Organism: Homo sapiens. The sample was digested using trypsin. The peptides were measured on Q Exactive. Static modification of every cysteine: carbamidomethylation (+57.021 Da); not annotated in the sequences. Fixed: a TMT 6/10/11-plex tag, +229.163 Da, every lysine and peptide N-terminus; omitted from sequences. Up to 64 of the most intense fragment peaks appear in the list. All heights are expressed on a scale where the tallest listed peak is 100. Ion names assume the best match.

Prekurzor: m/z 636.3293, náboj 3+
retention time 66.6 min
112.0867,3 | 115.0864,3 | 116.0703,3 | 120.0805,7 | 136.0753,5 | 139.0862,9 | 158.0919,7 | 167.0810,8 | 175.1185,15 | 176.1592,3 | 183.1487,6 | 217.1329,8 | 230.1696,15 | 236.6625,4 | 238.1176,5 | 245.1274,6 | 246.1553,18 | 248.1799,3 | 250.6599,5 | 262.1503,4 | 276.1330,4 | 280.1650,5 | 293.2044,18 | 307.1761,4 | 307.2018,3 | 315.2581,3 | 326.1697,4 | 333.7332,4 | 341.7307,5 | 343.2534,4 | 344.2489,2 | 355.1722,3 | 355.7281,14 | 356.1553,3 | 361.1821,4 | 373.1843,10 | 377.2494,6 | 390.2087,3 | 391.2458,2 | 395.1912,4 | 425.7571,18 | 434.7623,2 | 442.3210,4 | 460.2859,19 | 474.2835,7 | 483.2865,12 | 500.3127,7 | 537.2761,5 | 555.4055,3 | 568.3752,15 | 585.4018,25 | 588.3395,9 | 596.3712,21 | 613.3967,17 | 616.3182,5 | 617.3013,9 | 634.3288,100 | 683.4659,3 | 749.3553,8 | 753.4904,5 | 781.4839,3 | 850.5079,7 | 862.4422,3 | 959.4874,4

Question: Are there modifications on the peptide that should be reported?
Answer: Yes. Modification entry: phosphorylation on S7.

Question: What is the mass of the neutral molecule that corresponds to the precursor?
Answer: 1905.966 Da, from (m/z − 1.00728) × 3.

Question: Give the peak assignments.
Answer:
  175.1185 y1
  262.1503 y2
  390.2087 y3
  537.2761 y4
  634.3288 y5
  749.3553 y6
  862.4422 y7
  959.4874 y8
  500.3127 b3
  250.6599 b3^2+
  613.3967 b4
  307.2018 b4^2+
  355.7281 b5^2+
  781.4839 b6
  391.2458 b6^2+
  158.0919 y1-17
  373.1843 y3-17
  616.3182 y5-18
  617.3013 y5-17
  483.2865 b3-17
  596.3712 b4-17
  850.5079 b7-98
  425.7571 b7-98^2+
  474.2835 b8-98^2+
  588.3395 b10-98^2+
  585.4018 a4
  753.4904 a6
  217.1329 int(PF-28)
  245.1274 int(PF)
  276.1330 int(FQ)
  326.1697 int(PID)
  112.0867 imm. R-17
  120.0805 imm. F
  230.1696 cleaved tag

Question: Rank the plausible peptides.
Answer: RGGIPAS[+79.9663]PIDPFQSR - confident

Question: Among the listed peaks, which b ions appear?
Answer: b3, b4, b5 and b6.